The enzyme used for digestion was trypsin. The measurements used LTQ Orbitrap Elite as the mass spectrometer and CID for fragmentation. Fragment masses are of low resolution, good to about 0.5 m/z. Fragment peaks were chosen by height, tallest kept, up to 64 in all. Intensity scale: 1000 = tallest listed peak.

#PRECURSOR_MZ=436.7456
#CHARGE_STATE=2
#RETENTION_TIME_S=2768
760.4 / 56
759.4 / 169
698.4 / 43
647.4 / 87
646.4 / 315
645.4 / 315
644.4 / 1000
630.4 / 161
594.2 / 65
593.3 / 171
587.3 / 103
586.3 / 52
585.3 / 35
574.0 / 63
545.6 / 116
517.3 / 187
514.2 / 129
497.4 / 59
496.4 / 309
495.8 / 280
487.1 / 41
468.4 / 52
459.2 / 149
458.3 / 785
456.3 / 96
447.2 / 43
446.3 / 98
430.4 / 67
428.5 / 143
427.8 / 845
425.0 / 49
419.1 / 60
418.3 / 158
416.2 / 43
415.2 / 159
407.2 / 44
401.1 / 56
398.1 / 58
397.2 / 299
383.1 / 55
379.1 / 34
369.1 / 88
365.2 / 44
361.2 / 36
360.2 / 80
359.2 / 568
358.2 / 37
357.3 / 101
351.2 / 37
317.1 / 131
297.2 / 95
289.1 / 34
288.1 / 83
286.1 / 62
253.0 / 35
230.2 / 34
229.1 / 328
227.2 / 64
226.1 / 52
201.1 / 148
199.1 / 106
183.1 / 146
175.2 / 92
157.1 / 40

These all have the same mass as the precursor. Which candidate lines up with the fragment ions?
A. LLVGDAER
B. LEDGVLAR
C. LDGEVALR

Option: C; peptide: LDGEVALR. For the b and y ions, the match counts are 6 for A, 9 for B and 13 for C.

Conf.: firm
Fragment assignments: 175.2 y1 | 288.1 y2 | 359.2 y3 | 458.3 y4 | 587.3 y5 | 644.4 y6 | 759.4 y7 | 229.1 b2 | 286.1 b3 | 415.2 b4 | 514.2 b5 | 585.3 b6 | 698.4 b7 | 157.1 y1-H2O | 397.2 b4-H2O | 201.1 a2 | 427.8 precursor-H2O 2+ | 360.2 y3 isotope | 398.1 b4-H2O isotope | 416.2 b4 isotope | 459.2 y4 isotope | 645.4 y6 isotope | 760.4 y7 isotope